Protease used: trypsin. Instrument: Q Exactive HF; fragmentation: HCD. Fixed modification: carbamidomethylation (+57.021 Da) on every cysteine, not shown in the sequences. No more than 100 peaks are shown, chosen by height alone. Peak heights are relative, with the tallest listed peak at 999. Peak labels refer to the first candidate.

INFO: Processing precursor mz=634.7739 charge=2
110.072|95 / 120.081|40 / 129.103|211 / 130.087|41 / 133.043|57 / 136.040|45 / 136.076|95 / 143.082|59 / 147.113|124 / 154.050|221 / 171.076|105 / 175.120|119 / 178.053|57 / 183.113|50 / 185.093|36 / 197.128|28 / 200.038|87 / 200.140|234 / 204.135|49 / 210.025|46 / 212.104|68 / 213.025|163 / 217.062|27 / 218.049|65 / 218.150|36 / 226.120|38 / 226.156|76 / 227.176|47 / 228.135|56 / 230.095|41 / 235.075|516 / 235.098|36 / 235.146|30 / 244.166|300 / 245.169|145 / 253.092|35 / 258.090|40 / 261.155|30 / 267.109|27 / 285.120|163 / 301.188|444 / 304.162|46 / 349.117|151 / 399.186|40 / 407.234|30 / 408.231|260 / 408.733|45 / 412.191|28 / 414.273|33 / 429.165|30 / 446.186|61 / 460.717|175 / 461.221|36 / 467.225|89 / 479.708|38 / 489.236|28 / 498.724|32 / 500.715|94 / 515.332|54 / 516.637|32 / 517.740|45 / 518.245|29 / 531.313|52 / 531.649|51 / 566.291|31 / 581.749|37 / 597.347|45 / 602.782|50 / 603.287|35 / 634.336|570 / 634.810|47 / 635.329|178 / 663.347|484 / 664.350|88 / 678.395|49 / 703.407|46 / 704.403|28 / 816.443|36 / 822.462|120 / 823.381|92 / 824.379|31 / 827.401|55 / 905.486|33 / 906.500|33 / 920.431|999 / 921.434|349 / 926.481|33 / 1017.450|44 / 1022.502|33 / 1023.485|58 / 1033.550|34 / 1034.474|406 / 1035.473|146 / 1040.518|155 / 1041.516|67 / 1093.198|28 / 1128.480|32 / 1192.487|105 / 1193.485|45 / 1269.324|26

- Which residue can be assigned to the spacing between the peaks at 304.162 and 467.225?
  Measured gap 163.063 versus residue mass 163.063: a match to tyrosine (Y).

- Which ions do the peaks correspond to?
  175.120 y1 +R
304.162 y2 +E
467.225 y3 +Y
566.291 y4 +V
663.347 y5 +P
823.381 y6 +C
412.191 y6++
920.431 y7 +P
460.717 y7++
1034.474 y8 +N
517.740 y8++
235.075 b2 +SM[Oxidation]
349.117 b3 +N
1017.450 y8-NH3
171.076 b2-CH4SO
217.062 b2-H2O
285.120 b3-CH4SO
489.236 internal PVYE
133.043 C(cam) immonium
136.076 Y immonium
461.221 y7++ 13C
518.245 y8++ 13C
664.350 y5 13C
824.379 y6 13C
921.434 y7 13C
1035.473 y8 13C

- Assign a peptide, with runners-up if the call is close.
  SM[Oxidation]NPCPVYER
Probability correct: 99%

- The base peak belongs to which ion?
  m/z 920.431 represents y7, namely the last 7 residues (PCPVYER), charge 1+.

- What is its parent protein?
  Uncharacterized protein isoform X1 (neu3.4, A0AC58IA72), residues 121 to 130; it is shared, with other genes numbering 3.